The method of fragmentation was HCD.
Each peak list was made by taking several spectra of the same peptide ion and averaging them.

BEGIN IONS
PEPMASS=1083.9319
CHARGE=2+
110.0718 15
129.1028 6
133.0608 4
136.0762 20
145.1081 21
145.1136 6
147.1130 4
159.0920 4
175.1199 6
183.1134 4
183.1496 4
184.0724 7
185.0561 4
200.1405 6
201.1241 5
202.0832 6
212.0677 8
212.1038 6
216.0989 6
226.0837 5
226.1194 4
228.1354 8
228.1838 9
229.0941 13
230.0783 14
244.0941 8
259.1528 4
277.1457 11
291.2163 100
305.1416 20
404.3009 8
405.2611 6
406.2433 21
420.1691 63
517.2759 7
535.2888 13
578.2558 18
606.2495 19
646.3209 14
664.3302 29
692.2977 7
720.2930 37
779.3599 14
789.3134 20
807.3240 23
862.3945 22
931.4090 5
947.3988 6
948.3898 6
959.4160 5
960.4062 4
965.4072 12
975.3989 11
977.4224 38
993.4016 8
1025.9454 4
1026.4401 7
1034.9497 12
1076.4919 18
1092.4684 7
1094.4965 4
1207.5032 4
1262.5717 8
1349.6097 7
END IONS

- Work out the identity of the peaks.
  y1 at 291.2163, y2 at 406.2433, y3 at 535.2888, y4 at 664.3302, y5 at 779.3599, b1 at 305.1416, b2 at 420.1691, b3 at 606.2495, b4 at 720.2930, b5 at 807.3240, b6 at 993.4016, b7 at 1092.4684, b8 at 1207.5032, y3-H2O at 517.2759, y4-H2O at 646.3209, y6-H3PO4 at 862.3945, y7-H3PO4 at 977.4224, y8-H3PO4 at 1076.4919, y9-H3PO4 at 1262.5717, y10-H3PO4 at 1349.6097, b5-H2O at 789.3134, b6-H2O at 975.3989, a1 at 277.1457, a3 at 578.2558, a4 at 692.2977, a6 at 965.4072, prec-H3PO4++ at 1034.9497, NS-H2O internal at 184.0724, NS internal at 202.0832, imm W at 159.0920, tag ion at 145.1081

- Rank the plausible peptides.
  {"(+144.10)-C(+57.02)DWNSWVDT(+79.97)DEEDK(+144.10)": "confident, 99%"}